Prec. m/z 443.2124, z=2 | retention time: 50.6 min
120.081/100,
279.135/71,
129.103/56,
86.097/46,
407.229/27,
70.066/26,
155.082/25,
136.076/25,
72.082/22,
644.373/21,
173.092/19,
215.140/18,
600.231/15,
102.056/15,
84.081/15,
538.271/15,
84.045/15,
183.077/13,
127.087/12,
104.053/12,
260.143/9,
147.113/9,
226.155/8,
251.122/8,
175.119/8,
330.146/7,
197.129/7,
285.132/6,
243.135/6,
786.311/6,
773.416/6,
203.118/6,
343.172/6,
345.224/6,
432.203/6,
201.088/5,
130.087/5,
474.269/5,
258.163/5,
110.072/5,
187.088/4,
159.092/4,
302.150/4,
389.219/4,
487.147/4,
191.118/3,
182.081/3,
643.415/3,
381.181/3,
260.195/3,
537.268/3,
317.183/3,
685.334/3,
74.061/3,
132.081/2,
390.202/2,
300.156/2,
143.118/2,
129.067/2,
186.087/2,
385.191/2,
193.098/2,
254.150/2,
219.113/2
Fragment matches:
y1 +Y: 182.081
y2 +P: 279.135
y3 +K: 407.229
y4 +M: 538.271
y5 +F: 685.334
y5 2+: 343.172
b2 +EA: 201.088
y3-H2O: 389.219
y3-NH3: 390.202
b2-H2O: 183.077
b3-H2O: 330.146
a1: 102.056
a2: 173.092
internal AF-CO: 191.118
internal AF: 219.113
internal KP: 226.155
internal MK: 260.143
immonium P: 70.066
immonium E-H2O: 84.045
immonium K-NH3: 84.081
immonium M: 104.053
immonium F: 120.081
immonium Y: 136.076
Rank 1: EAFMKPY
Conf.: confident
Chemical formula: C42H60N8O11S; Precursor mass error: +0.0 ppm; Backbone bonds with an ion: 5 of 6; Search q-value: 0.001; From protein: Putative RagA protein (PBR_0001, D8DXH1); Precursor neutral mass: 884.410 Da; Specificity: one end was not made by the enzyme

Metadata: The material is from Segatella baroniae B14. Sample details: strain: B14; material: cells; medium: M2-B. The peptides come from proteins digested with trypsin. Instrument and fragmentation method: Q Exactive HF, HCD.